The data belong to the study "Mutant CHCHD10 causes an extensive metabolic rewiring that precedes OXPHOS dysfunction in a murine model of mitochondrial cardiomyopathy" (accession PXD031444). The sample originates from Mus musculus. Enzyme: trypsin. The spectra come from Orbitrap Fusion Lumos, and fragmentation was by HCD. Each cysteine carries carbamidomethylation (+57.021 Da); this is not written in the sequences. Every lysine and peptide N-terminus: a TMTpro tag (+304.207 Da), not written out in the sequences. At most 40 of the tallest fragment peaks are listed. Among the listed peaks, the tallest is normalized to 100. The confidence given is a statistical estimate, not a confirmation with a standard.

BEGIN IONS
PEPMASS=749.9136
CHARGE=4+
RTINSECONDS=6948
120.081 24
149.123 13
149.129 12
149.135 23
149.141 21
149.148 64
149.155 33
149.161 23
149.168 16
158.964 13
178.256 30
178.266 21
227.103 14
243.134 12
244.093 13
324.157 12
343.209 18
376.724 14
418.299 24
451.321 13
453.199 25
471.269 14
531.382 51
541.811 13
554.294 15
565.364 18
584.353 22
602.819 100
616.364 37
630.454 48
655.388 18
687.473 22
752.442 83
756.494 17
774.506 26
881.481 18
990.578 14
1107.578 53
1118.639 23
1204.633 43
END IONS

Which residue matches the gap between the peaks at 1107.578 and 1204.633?
Between the peaks lies a gap of 97.055, matching proline (P), for which the residue mass is 97.053.

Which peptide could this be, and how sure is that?
LLVGSTDQLLEAFTPPEEPALQPAR
P(correct): 0.99
Runners-up: none

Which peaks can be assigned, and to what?
120.081: Imm-F | 227.103: internal PE | 243.134: internal LE | 244.093: internal DQ | 324.157: internal PPE | 343.209: y(3) | 376.724: y(7)(2+) | 418.299: b(1) | 453.199: internal PPEE | 471.269: y(4) | 531.382: b(2) | 554.294: y(10)(2+) | 584.353: y(5) | 602.819: y(11)(2+) | 630.454: b(3) | 655.388: y(6) | 687.473: b(4) | 752.442: y(7) | 756.494: b(5)-18 | 774.506: b(5) | 881.481: y(8) | 990.578: b(7) | 1107.578: y(10) | 1118.639: b(8) | 1204.633: y(11)

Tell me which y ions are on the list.
y3, y4, y5, y6, y7, y8, y10 and y11.

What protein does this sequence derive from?
Ribosome biogenesis protein BOP1 (Bop1, P97452), residues 476 to 500.